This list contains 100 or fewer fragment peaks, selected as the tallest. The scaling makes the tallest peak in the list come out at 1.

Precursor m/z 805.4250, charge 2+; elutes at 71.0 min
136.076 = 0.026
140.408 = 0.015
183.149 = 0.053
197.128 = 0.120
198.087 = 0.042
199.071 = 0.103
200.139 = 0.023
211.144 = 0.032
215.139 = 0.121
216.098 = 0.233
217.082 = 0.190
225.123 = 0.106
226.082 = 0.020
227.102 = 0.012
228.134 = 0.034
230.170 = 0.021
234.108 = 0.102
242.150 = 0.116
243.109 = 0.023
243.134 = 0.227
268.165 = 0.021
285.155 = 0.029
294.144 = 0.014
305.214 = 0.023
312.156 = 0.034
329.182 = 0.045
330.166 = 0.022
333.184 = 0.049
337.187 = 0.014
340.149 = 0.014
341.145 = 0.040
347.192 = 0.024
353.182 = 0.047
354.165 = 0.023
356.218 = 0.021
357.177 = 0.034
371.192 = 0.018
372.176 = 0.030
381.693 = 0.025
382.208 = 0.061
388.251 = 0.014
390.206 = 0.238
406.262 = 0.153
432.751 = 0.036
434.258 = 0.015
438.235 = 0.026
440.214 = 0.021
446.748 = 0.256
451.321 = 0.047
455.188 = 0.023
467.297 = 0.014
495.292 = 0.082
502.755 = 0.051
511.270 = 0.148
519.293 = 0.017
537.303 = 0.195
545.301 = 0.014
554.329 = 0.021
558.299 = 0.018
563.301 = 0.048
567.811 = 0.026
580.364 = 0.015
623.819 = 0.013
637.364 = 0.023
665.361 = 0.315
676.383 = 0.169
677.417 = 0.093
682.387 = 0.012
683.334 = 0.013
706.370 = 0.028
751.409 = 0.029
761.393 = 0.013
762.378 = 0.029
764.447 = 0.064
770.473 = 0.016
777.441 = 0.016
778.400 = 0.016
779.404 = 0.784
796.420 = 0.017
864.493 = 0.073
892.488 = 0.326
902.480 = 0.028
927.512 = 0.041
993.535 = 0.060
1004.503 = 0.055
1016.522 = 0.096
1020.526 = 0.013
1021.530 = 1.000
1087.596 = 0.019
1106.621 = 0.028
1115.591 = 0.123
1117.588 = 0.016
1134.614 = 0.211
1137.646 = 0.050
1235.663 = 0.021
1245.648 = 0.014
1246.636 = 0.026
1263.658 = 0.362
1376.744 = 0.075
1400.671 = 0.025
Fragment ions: 200.139 (int NL-CO), 215.139 (int LE-CO), 216.098 (y2-H2O), 217.082 (y2-NH3), 225.123 (int LE-H2O), 228.134 (int NL), 234.108 (y2), 242.150 (int LQ), 243.109 (int QN), 243.134 (int LE), 305.214 (cleaved tag), 329.182 (y3-H2O), 330.166 (y3-NH3), 347.192 (y3), 353.182 (int ELQ-H2O), 354.165 (int EIE-H2O), 356.218 (int LEI), 357.177 (int NLE), 371.192 (int ELQ), 372.176 (int EIE), 406.262 (b1), 519.293 (b2-H2O), 537.303 (b2), 637.364 (a3), 665.361 (b3), 751.409 (a4), 761.393 (b4-H2O), 762.378 (b4-NH3), 779.404 (b4), 796.420 (parent-H2O++), 864.493 (a5), 892.488 (b5), 993.535 (a6), 1004.503 (b6-NH3), 1021.530 (b6), 1106.621 (a7), 1117.588 (b7-NH3), 1134.614 (b7), 1235.663 (a8), 1245.648 (b8-H2O), 1246.636 (b8-NH3), 1263.658 (b8), 1376.744 (b9)
Peptide candidates:
* [TMTpro]-TMQNLEIELQS, probability 0.99
Formula: C62[13C]7H117N15[15N]2O24S
Calculated monoisotopic mass: 1608.8354 Da
Matched intensity: 66%
Cleavages seen: 9 of 10
Measured neutral mass: 1608.835 Da
Termini: one end was not made by the enzyme

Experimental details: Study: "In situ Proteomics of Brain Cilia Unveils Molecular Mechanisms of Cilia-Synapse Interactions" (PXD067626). The sample derives from Mus musculus. Conditions of this sample: extract: streptavidin-enriched biotinylated proteins; fraction: fraction 4. Protease: trypsin. Fragment ions were generated by HCD.